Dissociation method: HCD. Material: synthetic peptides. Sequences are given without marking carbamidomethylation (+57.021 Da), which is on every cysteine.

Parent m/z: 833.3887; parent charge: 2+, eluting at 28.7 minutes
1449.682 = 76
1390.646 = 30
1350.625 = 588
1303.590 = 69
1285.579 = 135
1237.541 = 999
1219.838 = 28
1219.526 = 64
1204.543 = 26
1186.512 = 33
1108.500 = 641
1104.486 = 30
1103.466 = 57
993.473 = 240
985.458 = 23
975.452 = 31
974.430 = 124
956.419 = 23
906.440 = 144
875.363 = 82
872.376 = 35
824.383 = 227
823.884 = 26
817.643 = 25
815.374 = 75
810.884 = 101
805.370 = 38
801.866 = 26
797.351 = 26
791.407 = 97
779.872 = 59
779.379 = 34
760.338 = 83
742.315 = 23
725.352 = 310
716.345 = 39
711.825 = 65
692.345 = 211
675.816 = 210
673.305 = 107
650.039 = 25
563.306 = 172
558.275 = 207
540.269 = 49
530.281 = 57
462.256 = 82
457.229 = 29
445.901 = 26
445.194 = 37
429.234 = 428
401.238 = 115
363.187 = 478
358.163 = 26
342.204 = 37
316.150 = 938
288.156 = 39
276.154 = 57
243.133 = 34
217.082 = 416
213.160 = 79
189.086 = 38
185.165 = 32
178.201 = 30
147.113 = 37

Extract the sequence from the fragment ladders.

For the precursor at m/z 833.3887 in charge state 2+, the neutral mass is 1664.763 Da.

Series: y; read from: C-terminus; start: water plus a proton (19.018):
y1 147.113: +128.095 = K
y2 276.154: +129.041 = E
y3 363.187: +87.033 = S
y4 462.256: +99.069 = V
y5 563.306: +101.050 = T
y6 692.345: +129.039 = E
y7 791.407: +99.062 = V
y8 906.440: +115.033 = D
y9 993.473: +87.033 = S
y10 1108.500: +115.027 = D
y11 1237.541: +129.041 = E
y12 1350.625: +113.084 = L/I
y13 1449.682: +99.057 = V
Whole peptide (MH+) minus the last y ion: 216.09 = a gap that fits D + T, or E + S (order open)

b ions, from the N-terminus, starting at a proton (1.007):
b2 217.082: +216.075 = a gap that fits D + T, or E + S (order open)
b3 316.150: +99.068 = V
b4 429.234: +113.084 = L/I
b5 558.275: +129.041 = E
b6 673.305: +115.030 = D
b7 760.338: +87.033 = S
b8 875.363: +115.025 = D
b9 974.430: +99.067 = V
b10 1103.466: +129.036 = E
b12 1303.590: +200.124 = a gap that fits L/I + S, or T + V (order open)
Final b -> MH+ less water: 344.17 = unidentified residues

So far the sequence reads <216.075>VLEDSDVETVSEK, with masses in place of the unread parts. Leu and Ile weigh the same, so both are written L.

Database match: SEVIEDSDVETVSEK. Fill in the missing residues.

216.075: SE, 216.075 by calculation
Its calculated mass is 1664.763 Da, and the precursor gives 1664.763.

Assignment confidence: 99%
What each peak is: 147.113: y1; 185.165: internal VI-CO; 189.086: a2; 213.160: internal VI; 217.082: b2; 243.133: internal IE; 276.154: y2; 288.156: a3; 316.150: b3; 342.204: internal EVI; 358.163: internal IED; 363.187: y3; 401.238: a4; 429.234: b4; 445.194: internal IEDS; 457.229: internal VIED; 462.256: y4; 530.281: a5; 540.269: b5-H2O; 558.275: b5; 563.306: y5; 673.305: b6; 675.816: y12^2; 692.345: y6; 716.345: y13-H2O^2; 725.352: y13^2; 760.338: b7; 791.407: y7; 824.383: precursor-H2O^2; 875.363: b8; 906.440: y8; 956.419: b9-H2O; 974.430: b9; 993.473: y9; 1103.466: b10; 1108.500: y10; 1186.512: b11-H2O; 1219.526: y11-H2O; 1237.541: y11; 1285.579: b12-H2O; 1303.590: b12; 1350.625: y12; 1449.682: y13